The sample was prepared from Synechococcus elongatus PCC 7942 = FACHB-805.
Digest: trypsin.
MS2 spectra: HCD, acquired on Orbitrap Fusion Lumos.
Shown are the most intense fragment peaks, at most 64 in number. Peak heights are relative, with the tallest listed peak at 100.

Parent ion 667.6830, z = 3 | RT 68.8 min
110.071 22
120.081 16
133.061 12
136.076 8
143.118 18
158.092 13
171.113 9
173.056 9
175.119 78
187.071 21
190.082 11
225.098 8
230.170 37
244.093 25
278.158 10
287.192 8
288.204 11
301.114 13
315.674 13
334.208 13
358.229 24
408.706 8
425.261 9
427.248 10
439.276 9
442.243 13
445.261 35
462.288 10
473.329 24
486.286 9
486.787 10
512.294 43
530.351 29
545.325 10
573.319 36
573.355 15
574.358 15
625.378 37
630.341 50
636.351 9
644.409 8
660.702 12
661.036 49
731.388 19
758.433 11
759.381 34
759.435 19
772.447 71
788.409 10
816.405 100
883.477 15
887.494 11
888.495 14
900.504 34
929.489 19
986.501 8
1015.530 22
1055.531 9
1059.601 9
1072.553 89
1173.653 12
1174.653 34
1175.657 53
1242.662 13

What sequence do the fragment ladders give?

A precursor at m/z 667.6830 with charge 3+ means a neutral mass of 2000.027 Da.

y ladder (C-terminus first), start = water + proton (19.018):
y1 175.119: +156.101 = R
y2 288.204: +113.085 = L/I
y3 425.261: +137.057 = H
y4 512.294: +87.033 = S
y5 625.378: +113.084 = L/I
y6 772.447: +147.069 = F
y7 900.504: +128.057 = Q
y8 1015.530: +115.026 = a mass that would fit D
y9 1072.553: +57.023 = G
y11 1242.662: +170.109 = a gap, perhaps A + V, or G + L/I
What is left from the last y ion to MH+: 758.37 = unidentified residues

b ladder, read from the N-terminal end, beginning with a proton (1.007):
b1 287.192: +286.185 = G with the terminal +229.16
b2 358.229: +71.037 = A
b3 445.261: +87.032 = S
b4 573.319: +128.058 = Q
b5 630.341: +57.022 = G
b6 759.381: +129.040 = E
b7 816.405: +57.024 = G
b8 929.489: +113.084 = L/I
b9 986.501: +57.012 = G

These steps get as far as [TMT6plex]-GASQGEGLG[115.026 Da]QFLSHLR, leaving the gaps open. Each L may be isoleucine.

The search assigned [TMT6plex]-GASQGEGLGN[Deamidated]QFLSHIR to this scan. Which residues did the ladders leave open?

115.026 = N[Deamidated] (calculated 115.027)
Whole peptide: calculated 2000.028 Da, measured 2000.027.

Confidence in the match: 0.98
Peak assignments: 175.119: y1, 288.204: y2, 425.261: y3, 512.294: y4, 625.378: y5, 772.447: y6, 900.504: y7, 1015.530: y8, 1072.553: y9, 1242.662: y11, 287.192: b1, 358.229: b2, 445.261: b3, 573.319: b4, 630.341: b5, 759.381: b6, 816.405: b7, 929.489: b8, 986.501: b9, 158.092: y1-NH3, 883.477: y7-NH3, 442.243: y7-NH3(2+), 1055.531: y9-NH3, 427.248: b3-H2O, 545.325: a4, 731.388: a6, 788.409: a7, 143.118: int(GL-CO), 171.113: int(GL), 173.056: int(GN[Deamidated]), 187.071: int(GE), 225.098: int(SH), 244.093: int(N[Deamidated]Q), 301.114: int(GN[Deamidated]Q), 110.071: imm. H, 120.081: imm. F, 230.170: cleaved tag